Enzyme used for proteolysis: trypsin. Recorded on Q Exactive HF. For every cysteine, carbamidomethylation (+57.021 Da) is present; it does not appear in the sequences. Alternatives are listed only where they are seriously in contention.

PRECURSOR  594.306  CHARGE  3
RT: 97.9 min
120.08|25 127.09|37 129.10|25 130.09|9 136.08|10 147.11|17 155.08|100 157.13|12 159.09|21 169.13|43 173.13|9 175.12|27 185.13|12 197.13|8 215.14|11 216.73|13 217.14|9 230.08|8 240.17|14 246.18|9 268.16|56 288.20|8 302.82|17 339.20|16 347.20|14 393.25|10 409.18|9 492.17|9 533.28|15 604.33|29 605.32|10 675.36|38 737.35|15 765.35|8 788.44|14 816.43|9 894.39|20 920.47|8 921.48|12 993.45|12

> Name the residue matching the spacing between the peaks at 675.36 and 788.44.
The gap comes to 113.08. The residue that fits is leucine or isoleucine (L/I), residue mass 113.08.

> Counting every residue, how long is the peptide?
Residue count: 16.

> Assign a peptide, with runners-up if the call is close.
AAEHLNEEVIAAWATR
Chance of being right: 99%

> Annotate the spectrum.
ion	m/z
W immonium	159.09
y1	175.12
y3	347.20
b4	409.18
y4	533.28
y6	675.36
b7	765.35
y7	788.44
b8	894.39

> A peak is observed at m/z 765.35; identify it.
Ion b7 is the peak at m/z 765.35: the first 7 residues (AAEHLNE), charge 1+.

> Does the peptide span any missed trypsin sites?
None present.

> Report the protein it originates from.
ECA polysaccharide chain length modulation protein (wzzE, B4F1V8, Proteus mirabilis), residues 189 to 204.